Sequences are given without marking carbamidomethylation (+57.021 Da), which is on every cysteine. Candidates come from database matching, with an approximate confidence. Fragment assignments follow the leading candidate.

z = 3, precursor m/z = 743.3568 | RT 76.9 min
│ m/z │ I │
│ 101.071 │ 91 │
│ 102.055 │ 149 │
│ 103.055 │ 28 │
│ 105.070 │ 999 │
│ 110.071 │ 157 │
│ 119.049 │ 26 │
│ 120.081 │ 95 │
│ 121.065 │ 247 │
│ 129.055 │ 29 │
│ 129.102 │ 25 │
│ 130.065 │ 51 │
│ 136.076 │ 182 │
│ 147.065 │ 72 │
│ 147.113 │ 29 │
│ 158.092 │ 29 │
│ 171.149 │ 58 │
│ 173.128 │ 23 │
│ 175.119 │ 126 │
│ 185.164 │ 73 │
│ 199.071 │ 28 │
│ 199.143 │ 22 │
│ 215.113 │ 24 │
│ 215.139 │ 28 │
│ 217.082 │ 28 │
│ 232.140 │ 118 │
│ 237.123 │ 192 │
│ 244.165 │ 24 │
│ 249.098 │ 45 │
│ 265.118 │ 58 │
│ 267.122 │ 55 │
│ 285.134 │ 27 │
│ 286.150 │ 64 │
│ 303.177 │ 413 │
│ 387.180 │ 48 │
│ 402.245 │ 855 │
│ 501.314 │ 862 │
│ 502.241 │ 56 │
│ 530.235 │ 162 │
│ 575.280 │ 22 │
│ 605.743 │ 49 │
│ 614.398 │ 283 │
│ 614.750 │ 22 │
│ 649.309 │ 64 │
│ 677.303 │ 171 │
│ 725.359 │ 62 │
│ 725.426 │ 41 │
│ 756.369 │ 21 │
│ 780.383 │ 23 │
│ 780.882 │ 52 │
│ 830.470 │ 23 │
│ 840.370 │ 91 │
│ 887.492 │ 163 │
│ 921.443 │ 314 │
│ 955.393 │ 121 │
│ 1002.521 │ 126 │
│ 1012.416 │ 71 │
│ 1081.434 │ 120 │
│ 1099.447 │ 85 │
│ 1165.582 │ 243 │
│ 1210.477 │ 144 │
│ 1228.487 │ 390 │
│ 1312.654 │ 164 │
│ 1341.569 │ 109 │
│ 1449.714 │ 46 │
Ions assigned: 101.07 [Imm-Q], 102.06 [Imm-E], 110.07 [Imm-H], 120.08 [Imm-F], 136.08 [Imm-Y], 158.09 [y1-NH3], 171.15 [internal VV-CO], 175.12 [y1], 199.07 [internal SE-H2O], 199.14 [internal VV], 215.11 [y2-NH3], 217.08 [internal SE], 232.14 [y2], 237.12 [internal TY-CO], 265.12 [internal TY], 285.13 [internal HF], 286.15 [y3-NH3], 303.18 [y3], 402.25 [y4], 501.31 [y5], 530.24 [internal TYQH], 614.40 [y6], 725.36 [y13++], 725.43 [y7-H2O], 780.38 [y14-H2O++], 780.88 [y14-NH3++], 830.47 [y8], 887.49 [y9], 921.44 [y16++], 1002.52 [y10], 1165.58 [y11], 1312.65 [y12], 1449.71 [y13]
Best candidate: [+43.0058]-TQNTYQHFYDGSEIVVAGR
How sure: very likely
Not ruled out: none close
Mods: carbamylation on the N-terminus | Formula: C97H142N28O33 | Monoisotopic mass: 2227.0294 Da | Error: +8.6 ppm | Matched intensity: 61% | Bonds covered: 13 of 18 | From protein: Inter-alpha-trypsin inhibitor heavy chain H3 (ITIH3, Q06033) | Residues: 488-506

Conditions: Species of origin: Homo sapiens. Conditions of this sample: extract: depleted plasma, basic reversed-phase peptide fraction; fraction: 8. Fragmentation type: HCD.